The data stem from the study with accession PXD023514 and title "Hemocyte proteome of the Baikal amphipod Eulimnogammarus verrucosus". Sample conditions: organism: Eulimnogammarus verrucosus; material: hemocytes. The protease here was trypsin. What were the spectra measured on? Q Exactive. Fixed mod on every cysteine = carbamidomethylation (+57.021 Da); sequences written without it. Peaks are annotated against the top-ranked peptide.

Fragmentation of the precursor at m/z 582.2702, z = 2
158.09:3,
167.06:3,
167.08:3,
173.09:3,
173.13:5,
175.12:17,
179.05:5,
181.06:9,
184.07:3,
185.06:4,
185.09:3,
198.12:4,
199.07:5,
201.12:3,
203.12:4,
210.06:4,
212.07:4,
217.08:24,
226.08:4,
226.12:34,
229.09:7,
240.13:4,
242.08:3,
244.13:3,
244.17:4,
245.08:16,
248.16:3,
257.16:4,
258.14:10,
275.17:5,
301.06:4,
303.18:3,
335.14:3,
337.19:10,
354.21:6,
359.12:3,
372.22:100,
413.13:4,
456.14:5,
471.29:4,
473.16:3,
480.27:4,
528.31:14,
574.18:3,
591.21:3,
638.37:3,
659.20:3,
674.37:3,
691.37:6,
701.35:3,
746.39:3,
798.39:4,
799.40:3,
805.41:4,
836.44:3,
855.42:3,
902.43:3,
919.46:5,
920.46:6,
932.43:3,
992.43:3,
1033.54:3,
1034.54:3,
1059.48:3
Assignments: y2+ = 275.17, y3+ = 372.22, y4+ = 471.29, y5+ = 528.31, y6+ = 691.37, y7+ = 805.41, y8+ = 919.46, b2+ = 245.08, b3+ = 359.12, b4+ = 473.16, y2-H2O+ = 257.16, y2-NH3+ = 258.14, y3-H2O+ = 354.21, y8-NH3+ = 902.43, b4-NH3+ = 456.14, a2+ = 217.08, internal PQ-CO = 198.12, internal PQ = 226.12, internal NN = 229.09, internal NYG = 335.14
Candidates, best first:
  DENNYGVPQK: 0.99
Modifications: none
Molecular formula: C49H74N14O19
Monoisotopic mass: 1162.5255 Da
Intensity explained: 60%
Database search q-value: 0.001
Neutral mass: 1162.526 Da
Order taken from the database: D1-E2, Q9-K10